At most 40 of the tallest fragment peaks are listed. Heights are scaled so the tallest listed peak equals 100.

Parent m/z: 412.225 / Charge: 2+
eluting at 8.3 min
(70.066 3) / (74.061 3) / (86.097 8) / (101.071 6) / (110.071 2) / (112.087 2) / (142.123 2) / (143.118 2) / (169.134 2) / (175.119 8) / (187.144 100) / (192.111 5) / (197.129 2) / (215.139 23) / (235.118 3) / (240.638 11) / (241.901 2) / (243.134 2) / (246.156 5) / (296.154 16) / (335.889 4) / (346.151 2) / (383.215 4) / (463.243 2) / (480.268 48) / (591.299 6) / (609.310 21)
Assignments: y1 +R (175.119), y2 +A (246.156), y3 +H (383.215), y4 +P (480.268), y4++ (240.638), y5 +E (609.310), b2 +TI (215.139), y4-NH3 (463.243), y5-H2O (591.299), y5-H2O++ (296.154), b2-H2O (197.129), a1 (74.061), a2 (187.144), PH internal (235.118), IE internal (243.134), P immonium (70.066), L/I immonium (86.097), H immonium (110.071), R-NH3 immonium (112.087)
Proposed peptide: TIEPHAR
Confidence in the match: very strong, 99%
Backbone bonds with an ion: 5 of 6 | Organism: Frankia alni | Observed mass: 822.435 Da

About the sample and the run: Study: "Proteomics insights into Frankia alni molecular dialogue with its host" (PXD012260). Sample from Frankia alni ACN14a. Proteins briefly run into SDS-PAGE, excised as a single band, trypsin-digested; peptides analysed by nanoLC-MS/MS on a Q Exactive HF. Experimental condition: strain: ACN14a. Digestion was done with trypsin.